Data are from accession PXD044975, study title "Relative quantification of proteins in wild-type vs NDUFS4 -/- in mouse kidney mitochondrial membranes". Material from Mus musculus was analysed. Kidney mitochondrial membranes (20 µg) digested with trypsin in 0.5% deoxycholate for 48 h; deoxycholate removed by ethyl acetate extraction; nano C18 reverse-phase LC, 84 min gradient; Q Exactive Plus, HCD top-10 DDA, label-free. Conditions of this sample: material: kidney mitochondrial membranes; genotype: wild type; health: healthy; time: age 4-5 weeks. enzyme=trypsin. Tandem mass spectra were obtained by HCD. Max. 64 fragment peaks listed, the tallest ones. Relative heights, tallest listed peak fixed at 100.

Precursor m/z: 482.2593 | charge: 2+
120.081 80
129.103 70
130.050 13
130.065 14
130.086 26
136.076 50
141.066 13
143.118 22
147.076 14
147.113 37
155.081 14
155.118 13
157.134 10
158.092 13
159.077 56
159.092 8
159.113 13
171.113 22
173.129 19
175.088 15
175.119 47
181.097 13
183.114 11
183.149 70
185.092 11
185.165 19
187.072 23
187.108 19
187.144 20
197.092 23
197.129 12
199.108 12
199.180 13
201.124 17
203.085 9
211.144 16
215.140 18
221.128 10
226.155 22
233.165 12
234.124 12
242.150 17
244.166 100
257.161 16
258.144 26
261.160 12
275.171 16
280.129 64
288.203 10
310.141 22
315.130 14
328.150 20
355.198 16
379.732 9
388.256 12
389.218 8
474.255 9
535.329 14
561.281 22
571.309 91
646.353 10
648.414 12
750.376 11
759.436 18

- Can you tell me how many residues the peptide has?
  Length: 9 residues.

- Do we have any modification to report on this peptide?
  Yes. On the peptide: cyclisation to pyroglutamate on the N-terminus.

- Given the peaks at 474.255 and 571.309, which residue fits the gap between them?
  A gap of 97.054 fits proline (P), residue mass 97.053.

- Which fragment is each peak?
  147.11: y1 +K, 244.17: y2 +P, 474.26: y4 +TE, 571.31: y5 +P, 280.13: b3 +[Gln->pyro-Glu]-QAP, 129.10: y1-H2O, 130.09: y1-NH3, 226.16: y2-H2O, 355.20: y3-H2O, 155.08: a2, 310.14: int. PTE-H2O, 328.15: int. PTE

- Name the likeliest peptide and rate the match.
  [Gln->pyro-Glu]-QAPLPTEPK [0.99]

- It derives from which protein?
  Solute carrier family 23 member 1 (Slc23a1, Q9Z2J0), residues 27 to 35.

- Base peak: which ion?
  The peak at m/z 244.166 is y2: the last 2 residues (PK), charge 1+.

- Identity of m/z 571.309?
  Identity of m/z 571.309: y5 - the last 5 residues (PTEPK), charge 1+.